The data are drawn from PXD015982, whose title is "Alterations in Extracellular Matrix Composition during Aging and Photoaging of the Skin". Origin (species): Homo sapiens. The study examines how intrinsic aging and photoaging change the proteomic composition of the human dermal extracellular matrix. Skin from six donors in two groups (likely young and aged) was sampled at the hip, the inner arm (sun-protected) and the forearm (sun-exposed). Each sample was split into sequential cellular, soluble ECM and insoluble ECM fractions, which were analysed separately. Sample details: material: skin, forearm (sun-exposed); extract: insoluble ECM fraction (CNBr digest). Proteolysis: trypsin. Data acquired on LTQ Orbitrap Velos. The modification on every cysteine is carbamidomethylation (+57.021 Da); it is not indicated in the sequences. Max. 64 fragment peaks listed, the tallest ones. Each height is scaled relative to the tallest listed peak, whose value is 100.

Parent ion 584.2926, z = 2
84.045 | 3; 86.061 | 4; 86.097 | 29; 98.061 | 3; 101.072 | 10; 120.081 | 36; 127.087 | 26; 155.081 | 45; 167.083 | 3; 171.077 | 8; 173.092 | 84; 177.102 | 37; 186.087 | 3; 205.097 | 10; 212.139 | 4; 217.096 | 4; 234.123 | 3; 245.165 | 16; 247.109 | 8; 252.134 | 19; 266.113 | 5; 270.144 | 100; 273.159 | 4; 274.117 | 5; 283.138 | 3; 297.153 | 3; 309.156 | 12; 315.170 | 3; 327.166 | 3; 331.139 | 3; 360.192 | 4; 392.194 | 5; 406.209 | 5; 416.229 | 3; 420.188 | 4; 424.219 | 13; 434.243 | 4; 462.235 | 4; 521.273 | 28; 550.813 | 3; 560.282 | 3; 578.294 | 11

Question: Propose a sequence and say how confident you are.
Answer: GFSGLQGPPGPPG
Conf.: 99%

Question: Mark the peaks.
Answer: 270.144 -> y3, 173.092 -> y2, 155.081 -> y2-H2O, 177.102 -> a2, 120.081 -> immonium F, 86.097 -> immonium L/I, 521.273 -> y6, 252.134 -> y3-H2O, 424.219 -> y5, 309.156 -> y4-H2O, 578.294 -> y7, 205.097 -> b2, 101.072 -> immonium Q, 274.117 -> b3-H2O, 462.235 -> b5, 434.243 -> a5, 331.139 -> b4-H2O, 186.087 -> internal QG, 283.138 -> internal QGP, 84.045 -> immonium Q-NH3, 327.166 -> y4

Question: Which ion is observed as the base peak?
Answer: The ion y3 accounts for m/z 270.144: the last 3 residues (PPG), charge 1+.

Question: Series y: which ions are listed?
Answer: y2, y3, y4, y5, y6 and y7.

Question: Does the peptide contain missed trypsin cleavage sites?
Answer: No missed sites.

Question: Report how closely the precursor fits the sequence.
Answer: The theoretical m/z is 584.2933, which gives an error of -1.2 ppm.